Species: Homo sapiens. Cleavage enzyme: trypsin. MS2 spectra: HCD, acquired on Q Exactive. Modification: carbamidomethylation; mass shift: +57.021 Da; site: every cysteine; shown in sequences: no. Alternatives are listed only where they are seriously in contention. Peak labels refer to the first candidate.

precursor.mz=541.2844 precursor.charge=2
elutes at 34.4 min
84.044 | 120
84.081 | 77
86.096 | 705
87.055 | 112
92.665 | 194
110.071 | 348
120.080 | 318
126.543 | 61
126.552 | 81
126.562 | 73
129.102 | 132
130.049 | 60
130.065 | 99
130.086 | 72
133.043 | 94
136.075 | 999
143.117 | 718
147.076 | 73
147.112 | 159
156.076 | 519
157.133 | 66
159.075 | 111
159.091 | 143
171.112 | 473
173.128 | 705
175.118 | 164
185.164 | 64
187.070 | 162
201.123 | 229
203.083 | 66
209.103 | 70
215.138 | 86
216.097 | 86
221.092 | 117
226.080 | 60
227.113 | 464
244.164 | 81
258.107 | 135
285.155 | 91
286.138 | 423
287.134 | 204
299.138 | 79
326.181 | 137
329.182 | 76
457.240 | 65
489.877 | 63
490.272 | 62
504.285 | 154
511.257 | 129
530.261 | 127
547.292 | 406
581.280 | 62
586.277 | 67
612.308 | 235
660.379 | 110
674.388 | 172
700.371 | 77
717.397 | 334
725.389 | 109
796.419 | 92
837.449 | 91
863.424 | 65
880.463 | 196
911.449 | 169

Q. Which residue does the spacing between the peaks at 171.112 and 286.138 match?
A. That is a gap of 115.026, so it matches aspartate (D) (residue mass 115.027).

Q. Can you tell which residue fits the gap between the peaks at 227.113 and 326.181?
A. Peak-to-peak difference 99.068; matches valine (V), residue mass 99.068.

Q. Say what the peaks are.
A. y1 (156.076), y2 (227.113), y3 (326.181), y5 (511.257), y6 (612.308), y7 (725.389), y8 (796.419), y9 (911.449), b2 (171.112), b3 (286.138), y2-H2O (209.103), b9-H2O (837.449), a2 (143.117), ADA internal (258.107), NAV internal (285.155), TNA internal (287.134), LTN internal (329.182), immonium L/I (86.096), immonium N (87.055), immonium H (110.071)

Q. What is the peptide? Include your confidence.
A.
1. VADALTNAVAH 99%

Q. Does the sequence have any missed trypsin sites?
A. Missed sites: 0.

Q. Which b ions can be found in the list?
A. b2 and b3.

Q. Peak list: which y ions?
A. y1, y2, y3, y5, y6, y7, y8 and y9.

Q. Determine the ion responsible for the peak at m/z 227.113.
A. Ion y2 is the peak at m/z 227.113: the last 2 residues (AH), charge 1+.